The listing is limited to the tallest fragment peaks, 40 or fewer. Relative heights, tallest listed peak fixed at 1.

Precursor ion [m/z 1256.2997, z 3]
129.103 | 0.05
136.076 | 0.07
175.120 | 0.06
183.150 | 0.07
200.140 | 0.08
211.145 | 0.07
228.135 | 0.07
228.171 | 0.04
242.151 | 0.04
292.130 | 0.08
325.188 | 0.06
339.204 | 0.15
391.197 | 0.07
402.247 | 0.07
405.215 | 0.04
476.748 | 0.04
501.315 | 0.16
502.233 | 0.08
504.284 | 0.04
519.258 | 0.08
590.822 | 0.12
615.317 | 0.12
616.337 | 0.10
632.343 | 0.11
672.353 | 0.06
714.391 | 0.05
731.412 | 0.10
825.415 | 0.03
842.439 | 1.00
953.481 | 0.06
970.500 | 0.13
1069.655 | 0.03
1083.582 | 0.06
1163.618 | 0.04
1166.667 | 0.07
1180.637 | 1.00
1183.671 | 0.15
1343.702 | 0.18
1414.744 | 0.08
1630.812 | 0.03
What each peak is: 136.08 = imm Y | 175.12 = y1 | 183.15 = int PL-28 | 200.14 = int LN-28 | 211.15 = int PL | 228.14 = int LN | 242.15 = int QI | 292.13 = int YQ | 325.19 = int PLN | 339.20 = int PLQ | 391.20 = b3 | 402.25 = y3 | 405.22 = int YQI | 476.75 = y8-18^2 | 501.32 = y4 | 504.28 = b4 | 590.82 = y10^2 | 616.34 = y5 | 672.35 = y11^2 | 825.42 = y7-17 | 842.44 = y7 | 970.50 = y8 | 1083.58 = y9 | 1163.62 = y10-17 | 1180.64 = y10 | 1343.70 = y11 | 1414.74 = y12
Best match: VYQIVK[Carbamyl]PLNPNFC[Carbamidomethyl]FLQC[Carbamidomethyl]TSAYPLQPEDVNLR, 0.60; alternatively [Carbamyl]-VYQIVKPLNPNFC[Carbamidomethyl]FLQC[Carbamidomethyl]TSAYPLQPEDVNLR, 0.30
Localization is not certain.
Source protein: N-acetylneuraminate-9-phosphate synthase (NANS, Q9NR45) | Position in protein: 168-198 | Observed mass: 3765.877 Da

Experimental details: Sampled organism(s): Homo sapiens. Fragmented by HCD.